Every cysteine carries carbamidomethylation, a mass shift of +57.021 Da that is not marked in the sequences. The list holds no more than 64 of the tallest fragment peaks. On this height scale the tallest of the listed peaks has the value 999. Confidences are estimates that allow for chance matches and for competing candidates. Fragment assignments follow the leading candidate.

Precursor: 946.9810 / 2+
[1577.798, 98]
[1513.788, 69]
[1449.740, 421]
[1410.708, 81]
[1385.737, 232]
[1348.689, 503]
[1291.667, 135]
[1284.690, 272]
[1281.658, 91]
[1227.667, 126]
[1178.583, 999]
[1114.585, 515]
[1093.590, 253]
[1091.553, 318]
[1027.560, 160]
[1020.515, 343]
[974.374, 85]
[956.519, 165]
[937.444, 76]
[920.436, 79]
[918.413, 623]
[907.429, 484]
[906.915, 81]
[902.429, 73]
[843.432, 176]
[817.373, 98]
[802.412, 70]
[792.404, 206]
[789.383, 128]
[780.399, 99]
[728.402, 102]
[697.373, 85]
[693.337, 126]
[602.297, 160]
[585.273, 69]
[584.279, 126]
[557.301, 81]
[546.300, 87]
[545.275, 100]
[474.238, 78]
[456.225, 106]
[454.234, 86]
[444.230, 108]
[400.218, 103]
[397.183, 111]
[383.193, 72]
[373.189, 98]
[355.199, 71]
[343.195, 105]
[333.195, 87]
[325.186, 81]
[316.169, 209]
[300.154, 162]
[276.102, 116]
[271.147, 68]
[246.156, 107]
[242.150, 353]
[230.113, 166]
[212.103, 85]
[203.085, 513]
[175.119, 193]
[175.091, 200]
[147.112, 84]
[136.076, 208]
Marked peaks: 175.119 y(1)+, 246.156 y(2)+, 546.300 y(5)+, 693.337 y(6)+, 792.404 y(7)+, 907.429 y(8)+, 1020.515 y(9)+, 1091.553 y(10)+, 1178.583 y(11)+, 1291.667 y(12)+, 1348.689 y(13)+, 1449.740 y(14)+, 1577.798 y(15)+, 203.085 b(2)+, 316.169 b(3)+, 444.230 b(4)+, 545.275 b(5)+, 602.297 b(6)+, 802.412 b(8)+, 728.402 y(7)-CH4SO+, 843.432 y(8)-CH4SO+, 956.519 y(9)-CH4SO+, 1027.560 y(10)-CH4SO+, 1114.585 y(11)-CH4SO+, 1227.667 y(12)-CH4SO+, 1284.690 y(13)-CH4SO+, 1385.737 y(14)-CH4SO+, 1513.788 y(15)-CH4SO+, 780.399 y(15)-H2O++, 585.273 b(6)-NH3+, 697.373 b(7)-H2O+, 175.091 a(2)+, 212.103 QT-H2O internal, 230.113 QT internal, 242.150 IQ internal, 300.154 AID internal, 373.189 MIQ internal, 400.218 IQTG internal, 474.238 MIQT internal
Candidate peptides:
- AMIQTGISAIDVM[+15.9949]NSVAR	almost certain
Modified residues: oxidation on M13
Precursor mass error: -1.1 ppm
Share of listed intensity explained: 73%
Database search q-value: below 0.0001
Source protein: Vacuolar proton pump subunit B (Esi_0111_0009, D8LCT6)
Neutral mass: 1891.947 Da
Order taken from the database: A1-M2, N14-V16

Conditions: The sample analysed here came from Ectocarpus siliculosus. Experimental condition: strain: Ec32; material: histones from isolated nuclei; extract: acid-extracted histones, SDS-PAGE gel band, protease digest. Proteins were digested with trypsin. Fragmentation: HCD; instrument: Q Exactive HF-X.